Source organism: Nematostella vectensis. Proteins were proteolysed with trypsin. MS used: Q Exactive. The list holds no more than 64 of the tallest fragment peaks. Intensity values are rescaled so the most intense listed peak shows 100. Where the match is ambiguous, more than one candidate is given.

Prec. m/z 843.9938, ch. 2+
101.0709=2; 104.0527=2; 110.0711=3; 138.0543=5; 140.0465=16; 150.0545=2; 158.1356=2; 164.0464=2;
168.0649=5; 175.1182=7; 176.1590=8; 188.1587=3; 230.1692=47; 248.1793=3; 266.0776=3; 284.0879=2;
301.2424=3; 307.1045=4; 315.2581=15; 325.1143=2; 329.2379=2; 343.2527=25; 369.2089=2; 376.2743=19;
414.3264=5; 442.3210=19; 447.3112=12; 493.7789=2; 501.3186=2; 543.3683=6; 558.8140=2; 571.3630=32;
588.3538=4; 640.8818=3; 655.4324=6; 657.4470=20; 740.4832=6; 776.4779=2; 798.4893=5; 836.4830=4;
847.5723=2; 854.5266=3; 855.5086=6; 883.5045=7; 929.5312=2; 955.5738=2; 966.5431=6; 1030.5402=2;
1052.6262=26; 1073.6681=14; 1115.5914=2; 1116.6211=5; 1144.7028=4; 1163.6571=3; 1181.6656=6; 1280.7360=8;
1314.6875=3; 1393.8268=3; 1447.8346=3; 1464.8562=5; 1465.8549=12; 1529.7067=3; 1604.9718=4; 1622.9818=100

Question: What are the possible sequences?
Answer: (tmt)-IVEPTNM(ox)PIAK(tmt) [99%]

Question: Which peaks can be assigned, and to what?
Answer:
imm. M	104.05
intact tag	230.17
a1	315.26
b1	343.25
y1	376.27
a2	414.33
b2	442.32
y2	447.31
a3	543.37
y8++	558.81
b3	571.36
y4	657.45
y5-CH4SO	740.48
y6-CH4SO	854.53
a6	855.51
b6	883.50
y7-CH4SO	955.57
b7-CH4SO	966.54
b7	1030.54
y8-CH4SO	1052.63
y8	1116.62
y9-CH4SO	1181.67
y10-CH4SO	1280.74

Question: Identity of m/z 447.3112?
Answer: The signal at m/z 447.3112 corresponds to y2, namely the last 2 residues (AK), charge 1+.

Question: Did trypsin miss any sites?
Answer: None present.

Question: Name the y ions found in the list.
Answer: y1, y2, y4 and y8.

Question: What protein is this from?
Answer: Beta-ureidopropionase (NEMVEDRAFT_v1g211696, A7SG03), residues 80 to 90.